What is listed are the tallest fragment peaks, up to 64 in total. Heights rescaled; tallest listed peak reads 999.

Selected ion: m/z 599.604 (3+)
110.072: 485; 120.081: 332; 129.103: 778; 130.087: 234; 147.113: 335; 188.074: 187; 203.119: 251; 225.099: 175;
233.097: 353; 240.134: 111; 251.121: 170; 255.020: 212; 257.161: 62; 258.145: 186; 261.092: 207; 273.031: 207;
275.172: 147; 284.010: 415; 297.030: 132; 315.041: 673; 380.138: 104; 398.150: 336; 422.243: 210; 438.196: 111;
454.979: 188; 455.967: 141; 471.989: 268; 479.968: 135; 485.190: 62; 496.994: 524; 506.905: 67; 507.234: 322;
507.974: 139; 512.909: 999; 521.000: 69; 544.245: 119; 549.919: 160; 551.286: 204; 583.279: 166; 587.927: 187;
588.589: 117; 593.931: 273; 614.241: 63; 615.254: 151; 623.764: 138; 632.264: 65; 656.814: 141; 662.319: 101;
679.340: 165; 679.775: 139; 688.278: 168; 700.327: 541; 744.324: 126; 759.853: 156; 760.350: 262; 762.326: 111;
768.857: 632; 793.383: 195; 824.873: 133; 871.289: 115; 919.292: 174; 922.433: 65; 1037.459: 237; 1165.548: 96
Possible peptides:
1) MEHSFKDENQEFQK [near certain, 99%]
Molecular formula: C77H113N21O27S; Calculated mass: 1795.7835 Da; Explained intensity: 63%; Backbone bonds with an ion: 12 of 13; Protein: Guanylate-binding protein 6 (GBP6, Q6ZN66); Location: 368-381; Protein's organism: Homo sapiens; Measured neutral mass: 1795.790 Da; Residues whose order the peaks leave open: M1-E2
Assigned peaks:
147.113: y(1) +K
275.172: y(2) +Q
422.243: y(3) +F
551.286: y(4) +E
679.340: y(5) +Q
793.383: y(6) +N
922.433: y(7) +E
1037.459: y(8) +D
1165.548: y(9) +K
583.279: y(9)(2+)
656.814: y(10)(2+) +F
700.327: y(11)(2+) +S
768.857: y(12)(2+) +H
512.909: y(12)(3+)
261.092: b(2) +ME
398.150: b(3) +H
485.190: b(4) +S
760.350: b(6) +FK
438.196: b(7)(2+) +D
623.764: b(10)(2+) +ENQ
688.278: b(11)(2+) +E
129.103: y(1)-H2O
130.087: y(1)-NH3
257.161: y(2)-H2O
258.145: y(2)-NH3
662.319: y(5)-NH3
759.853: y(12)-H2O(2+)
824.873: y(13)-NH3(2+)
380.138: b(3)-H2O
614.241: b(5)-H2O
615.254: b(10)-NH3(2+)
679.775: b(11)-NH3(2+)
233.097: a(2)
593.931: p-NH3(3+)
225.099: int HS
110.072: immonium H
120.081: immonium F

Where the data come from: The sample is from Homo sapiens. Fragmentation: HCD.